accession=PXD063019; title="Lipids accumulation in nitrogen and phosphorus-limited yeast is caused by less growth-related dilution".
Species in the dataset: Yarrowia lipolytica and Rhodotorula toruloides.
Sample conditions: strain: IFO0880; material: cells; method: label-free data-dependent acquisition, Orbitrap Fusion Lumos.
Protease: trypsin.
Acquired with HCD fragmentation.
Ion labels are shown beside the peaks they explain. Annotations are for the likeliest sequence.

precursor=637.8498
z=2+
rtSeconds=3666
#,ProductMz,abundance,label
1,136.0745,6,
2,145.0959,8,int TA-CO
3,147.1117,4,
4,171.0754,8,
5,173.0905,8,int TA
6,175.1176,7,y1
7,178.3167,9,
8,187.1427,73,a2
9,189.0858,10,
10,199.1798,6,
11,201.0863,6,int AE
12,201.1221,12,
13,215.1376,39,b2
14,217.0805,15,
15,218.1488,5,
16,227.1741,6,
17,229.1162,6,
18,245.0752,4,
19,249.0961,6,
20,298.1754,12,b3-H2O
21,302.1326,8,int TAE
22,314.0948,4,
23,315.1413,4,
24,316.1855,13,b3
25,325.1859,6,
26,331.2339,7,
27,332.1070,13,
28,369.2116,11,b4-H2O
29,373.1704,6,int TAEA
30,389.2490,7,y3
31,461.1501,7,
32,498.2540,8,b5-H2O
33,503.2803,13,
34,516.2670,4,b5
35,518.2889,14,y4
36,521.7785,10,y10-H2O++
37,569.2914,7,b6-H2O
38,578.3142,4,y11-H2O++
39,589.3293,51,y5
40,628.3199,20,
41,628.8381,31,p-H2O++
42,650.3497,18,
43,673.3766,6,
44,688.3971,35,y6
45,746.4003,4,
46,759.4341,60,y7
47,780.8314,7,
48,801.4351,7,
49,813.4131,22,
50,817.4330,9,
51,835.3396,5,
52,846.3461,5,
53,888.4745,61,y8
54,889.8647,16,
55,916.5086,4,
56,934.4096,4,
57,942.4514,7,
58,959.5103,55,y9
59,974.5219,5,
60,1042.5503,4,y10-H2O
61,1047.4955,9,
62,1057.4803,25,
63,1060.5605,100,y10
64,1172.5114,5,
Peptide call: TLTAEAVAETLR
ID confidence: high
Chemical formula: C54H95N15O20 | Monoisotopic mass: 1273.6878 Da | Precursor mass error: -2.1 ppm | Explained intensity: 66% | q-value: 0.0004 | Observed mass: 1273.685 Da | Stretches of unproven order: T1-L2, T10-L11
Probably co-isolated: TDDEYFGDLAK (2+, m/z 637.28): 147.11 y1, 217.08 b2, 218.15 y2, 331.23 y3, 332.11 b3, 461.15 b4, 503.28 y5, 650.35 y6, 813.41 y7, 942.45 y8, 1057.48 y9, 1172.51 y10